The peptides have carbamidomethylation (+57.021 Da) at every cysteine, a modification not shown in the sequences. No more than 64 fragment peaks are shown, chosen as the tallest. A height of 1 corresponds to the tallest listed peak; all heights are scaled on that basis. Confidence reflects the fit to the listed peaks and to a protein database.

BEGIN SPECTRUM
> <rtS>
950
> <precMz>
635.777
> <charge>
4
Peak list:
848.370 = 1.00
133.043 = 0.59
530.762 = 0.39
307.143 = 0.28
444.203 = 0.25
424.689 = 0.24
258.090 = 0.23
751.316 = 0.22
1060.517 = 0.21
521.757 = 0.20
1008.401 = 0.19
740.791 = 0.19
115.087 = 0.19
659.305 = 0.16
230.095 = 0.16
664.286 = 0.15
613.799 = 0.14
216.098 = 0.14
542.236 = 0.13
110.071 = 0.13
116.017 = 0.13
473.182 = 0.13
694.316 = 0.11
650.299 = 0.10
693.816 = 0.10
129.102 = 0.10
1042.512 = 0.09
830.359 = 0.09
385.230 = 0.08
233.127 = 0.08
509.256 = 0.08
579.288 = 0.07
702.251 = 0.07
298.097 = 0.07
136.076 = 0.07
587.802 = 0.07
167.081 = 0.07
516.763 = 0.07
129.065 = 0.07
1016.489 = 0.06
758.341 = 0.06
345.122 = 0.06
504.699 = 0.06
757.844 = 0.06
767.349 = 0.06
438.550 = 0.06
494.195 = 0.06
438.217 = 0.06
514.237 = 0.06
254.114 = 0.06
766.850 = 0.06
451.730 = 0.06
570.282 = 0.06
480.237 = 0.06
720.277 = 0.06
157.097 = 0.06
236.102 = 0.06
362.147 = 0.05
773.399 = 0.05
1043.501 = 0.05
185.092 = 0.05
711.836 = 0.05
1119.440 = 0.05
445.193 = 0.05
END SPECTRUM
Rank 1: [Carbamyl]-GKRPYQEGTPCSQCPSGYHCK
ID confidence: secure, 99%
Alternatives: none close
Mods: carbamylation on the N-terminus
Molecular formula: C104H158N34O35S3
Calculated monoisotopic mass: 2539.0791 Da
Intensity explained: 82%
Cleavages seen: 13 of 20
From protein: Peptidase inhibitor 16 (PI16, Q6UXB8)
Residues: 173-193
Protein's organism: Homo sapiens
Order taken from the database: G1-R3, P4-Q6, S12-Q13, G17-Y18, C20-K21
Matched peaks: 307.14 (y_2) | 444.20 (y_3) | 664.29 (y_5) | 751.32 (y_6) | 848.37 (y_7) | 424.69 (y_7(2+)) | 1008.40 (y_8) | 504.70 (y_8(2+)) | 740.79 (y_12(2+)) | 494.20 (y_12(3+)) | 385.23 (b_3) | 773.40 (b_6) | 451.73 (b_7(2+)) | 480.24 (b_8(2+)) | 1060.52 (b_9) | 530.76 (b_9(2+)) | 579.29 (b_10(2+)) | 659.31 (b_11(2+)) | 766.85 (b_13(2+)) | 129.10 (y_1-H2O) | 830.36 (y_7-H2O) | 1119.44 (y_9-NH3) | 1042.51 (b_9-H2O) | 521.76 (b_9-H2O(2+)) | 570.28 (b_10-H2O(2+)) | 650.30 (b_11-H2O(2+)) | 693.82 (b_12-H2O(2+)) | 757.84 (b_13-H2O(2+)) | 758.34 (b_13-NH3(2+)) | 157.10 (internal-PS-CO) | 167.08 (internal-PS-H2O) | 185.09 (internal-PS) | 216.10 (internal-SQ) | 230.10 (internal-PC-CO) | 258.09 (internal-PC) | 298.10 (internal-HC) | 345.12 (internal-PCS) | 473.18 (internal-PCSQ) | 542.24 (internal-PSGYH) | 110.07 (immonium H) | 133.04 (immonium C(cam)) | 136.08 (immonium Y) | 694.32 (b_12-H2O(2+) isotope) | 767.35 (b_13(2+) isotope)

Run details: Taxonomy: Homo sapiens. Recorded for this sample: material: urine; clinical group: healthy; extract: protein fraction (ultrafiltration retentate, digested); fraction: fraction 7-9; method: LC-MS/MS, Q Exactive. Method used for fragmentation: HCD.